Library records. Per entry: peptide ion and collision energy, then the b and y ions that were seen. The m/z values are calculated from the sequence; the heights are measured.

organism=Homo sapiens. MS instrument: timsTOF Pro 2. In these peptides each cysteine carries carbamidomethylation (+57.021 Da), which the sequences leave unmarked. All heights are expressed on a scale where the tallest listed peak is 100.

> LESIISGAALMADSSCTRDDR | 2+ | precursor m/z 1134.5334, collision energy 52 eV
```
290.146 <100> y2
443.250 <65> b4
771.425 <36> b8
1111.443 <13> y9
1272.650 <67> b13
```

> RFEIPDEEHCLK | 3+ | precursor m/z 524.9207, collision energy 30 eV
```
279.147 <19> y4^2+
304.177 <32> b2
408.189 <12> y6^2+
420.228 <44> y3
433.219 <100> b3
465.703 <25> y7^2+
514.229 <21> y8^2+
546.303 <85> b4
557.286 <32> y4
686.329 <14> y5
758.383 <5> b6
815.372 <19> y6
887.426 <28> b7
930.399 <17> y7
1016.468 <30> b8
1027.451 <22> y8
1153.527 <5> b9
```

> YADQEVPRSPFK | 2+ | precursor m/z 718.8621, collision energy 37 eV
```
235.108 <16> b2
350.135 <14> b3
391.234 <23> y3
478.193 <53> b4
478.266 <15> y4
607.236 <37> b5
634.367 <15> y5
706.304 <34> b6
731.420 <98> y6
803.357 <29> b7
830.488 <100> y7
959.531 <44> y8
1046.490 <14> b9
1087.589 <20> y9
1202.616 <24> y10
1273.654 <26> y11
1290.611 <17> b11
```

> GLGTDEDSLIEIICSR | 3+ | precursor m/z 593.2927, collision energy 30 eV
```
262.151 <6> y2
329.182 <15> b4
422.182 <82> y3
444.209 <16> b5
535.266 <100> y4
573.251 <5> b6
648.350 <74> y5
688.278 <7> b7
775.310 <26> b8
777.392 <90> y6
888.395 <25> b9
890.476 <22> y7
1001.479 <13> b10
1003.560 <27> y8
1090.593 <17> y9
1130.521 <32> b11
```

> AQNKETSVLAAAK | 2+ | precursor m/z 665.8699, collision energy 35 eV
```
289.187 <52> y3
314.146 <67> b3
360.224 <23> y4
442.241 <22> b4
473.308 <52> y5
571.283 <54> b5
572.377 <9> y6
659.409 <56> y7
672.331 <20> b6
759.363 <10> b7
760.456 <59> y8
858.432 <100> b8
889.499 <80> y9
971.516 <19> b9
1017.594 <9> y10
1131.637 <37> y11
1184.627 <19> b12
```

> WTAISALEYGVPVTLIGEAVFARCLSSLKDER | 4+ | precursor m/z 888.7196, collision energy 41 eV
```
288.134 <27> b2
304.162 <48> y2
359.171 <60> b3
472.255 <78> b4
474.261 <10> y8^2+
630.325 <58> b6
743.409 <23> b7
747.400 <11> y6
834.432 <12> y7
872.451 <66> b8
919.465 <12> y16^2+
976.007 <12> y17^2+
1032.549 <42> y18^2+
1035.515 <40> b9
1083.073 <38> y19^2+
1092.536 <22> b10
1132.607 <61> y20^2+
1181.133 <100> y21^2+
1191.604 <11> b11
1230.668 <38> y22^2+
1259.178 <24> y23^2+
1340.710 <36> y24^2+
1405.231 <48> y25^2+
```

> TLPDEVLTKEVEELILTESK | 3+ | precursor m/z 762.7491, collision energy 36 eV
```
215.139 <29> b2
234.145 <67> y2
363.187 <67> y3
464.235 <57> y4
563.803 <54> b10^2+
577.319 <93> y5
655.330 <14> b6
677.859 <14> b12^2+
690.403 <39> y6
759.917 <19> y13^2+
768.414 <22> b7
803.487 <36> y7
816.459 <16> y14^2+
865.993 <14> y15^2+
930.514 <27> y16^2+
932.530 <25> y8
988.028 <28> y17^2+
997.556 <6> b9
1036.554 <100> y18^2+
1061.573 <34> y9
1126.599 <6> b10
1160.641 <32> y10
1225.667 <16> b11
1289.683 <16> y11
1417.778 <14> y12
1518.826 <20> y13
1596.837 <14> b14
```

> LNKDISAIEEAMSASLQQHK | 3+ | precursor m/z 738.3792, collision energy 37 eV
```
284.172 <11> y2
356.229 <44> b3
370.706 <53> y6^2+
406.225 <32> y7^2+
412.230 <66> y3
428.250 <22> b8^2+
449.741 <93> y8^2+
471.256 <46> b4
492.772 <44> b9^2+
515.261 <49> y9^2+
540.289 <83> y4
550.779 <68> y10^2+
557.293 <100> b10^2+
584.340 <13> b5
592.812 <77> b11^2+
615.301 <45> y11^2+
653.373 <42> y5
671.372 <14> b6
679.822 <54> y12^2+
740.405 <56> y6
742.409 <48> b7
771.883 <51> y14^2+
811.442 <28> y7
855.493 <11> b8
871.941 <62> y16^2+
898.474 <77> y8
901.454 <13> b17^2+
984.536 <81> b9
993.502 <33> y18^2+
1029.515 <42> y9
1050.523 <45> y19^2+
1100.552 <11> y10
1113.579 <27> b10
1184.616 <23> b11
1315.656 <48> b12
```